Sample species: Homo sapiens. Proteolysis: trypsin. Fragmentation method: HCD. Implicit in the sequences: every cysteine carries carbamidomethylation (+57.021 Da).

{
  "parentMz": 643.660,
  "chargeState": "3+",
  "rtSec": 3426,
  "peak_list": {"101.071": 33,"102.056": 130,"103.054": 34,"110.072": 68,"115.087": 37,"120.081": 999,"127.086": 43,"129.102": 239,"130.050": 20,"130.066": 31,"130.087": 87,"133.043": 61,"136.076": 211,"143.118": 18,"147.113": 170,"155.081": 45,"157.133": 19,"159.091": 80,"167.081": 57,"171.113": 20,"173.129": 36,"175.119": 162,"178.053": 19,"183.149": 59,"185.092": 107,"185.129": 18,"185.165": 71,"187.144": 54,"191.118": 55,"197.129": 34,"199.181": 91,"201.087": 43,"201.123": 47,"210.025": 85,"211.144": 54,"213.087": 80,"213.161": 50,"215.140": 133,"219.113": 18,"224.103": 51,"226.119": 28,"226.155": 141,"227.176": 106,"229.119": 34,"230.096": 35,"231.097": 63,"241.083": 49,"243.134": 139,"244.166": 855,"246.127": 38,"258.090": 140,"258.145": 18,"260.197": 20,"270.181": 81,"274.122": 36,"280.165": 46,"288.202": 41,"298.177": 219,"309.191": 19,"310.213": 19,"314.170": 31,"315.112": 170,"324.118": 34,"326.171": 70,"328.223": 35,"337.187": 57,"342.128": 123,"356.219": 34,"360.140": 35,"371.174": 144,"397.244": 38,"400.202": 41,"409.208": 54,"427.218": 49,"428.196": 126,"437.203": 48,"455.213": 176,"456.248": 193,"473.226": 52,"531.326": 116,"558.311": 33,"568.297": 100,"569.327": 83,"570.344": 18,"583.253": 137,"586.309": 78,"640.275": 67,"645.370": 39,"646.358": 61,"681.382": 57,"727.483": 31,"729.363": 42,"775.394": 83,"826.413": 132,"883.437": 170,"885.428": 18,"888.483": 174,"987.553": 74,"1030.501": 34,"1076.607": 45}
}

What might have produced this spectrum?
EETLLLEAFGPCLPDPK, 99%

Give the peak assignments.
m/z 102.056: a1
m/z 120.081: imm(F)
m/z 127.086: internal GP-CO
m/z 129.102: y1-H2O
m/z 130.087: y1-NH3
m/z 133.043: imm(C(cam))
m/z 147.113: y1
m/z 155.081: internal GP
m/z 183.149: internal LP-CO
m/z 185.092: internal PD-CO
m/z 187.144: internal TL-CO
m/z 191.118: internal AF-CO
m/z 197.129: internal TL-H2O
m/z 199.181: internal LL-CO
m/z 201.087: internal EA
m/z 211.144: internal LP
m/z 213.087: internal PD
m/z 215.140: internal TL
m/z 219.113: internal AF
m/z 226.155: y2-H2O
m/z 227.176: internal LL
m/z 230.096: internal PC-CO
m/z 231.097: a2
m/z 241.083: b2-H2O
m/z 243.134: internal LE
m/z 244.166: y2
m/z 246.127: internal CL-CO
m/z 258.090: internal PC
m/z 274.122: internal CL
m/z 310.213: internal TLL-H2O
m/z 314.170: internal LEA
m/z 315.112: internal GPC
m/z 326.171: internal LPD
m/z 328.223: internal TLL
m/z 342.128: b3-H2O
m/z 356.219: internal LLE
m/z 360.140: b3
m/z 371.174: internal PCL
m/z 428.196: internal GPCL
m/z 455.213: b4-H2O
m/z 456.248: y4
m/z 473.226: b4
m/z 558.311: a5
m/z 568.297: b5-H2O
m/z 569.327: y5
m/z 583.253: internal PCLPD
m/z 586.309: b5
m/z 681.382: b6-H2O
m/z 729.363: y6
m/z 826.413: y7
m/z 883.437: y8
m/z 1030.501: y9

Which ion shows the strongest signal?
What appears at m/z 120.081 is imm(F), namely the immonium ion of phenylalanine.

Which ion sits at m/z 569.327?
The peak at m/z 569.327 is assigned to y5, which represents the last 5 residues (LPDPK), charge 1+.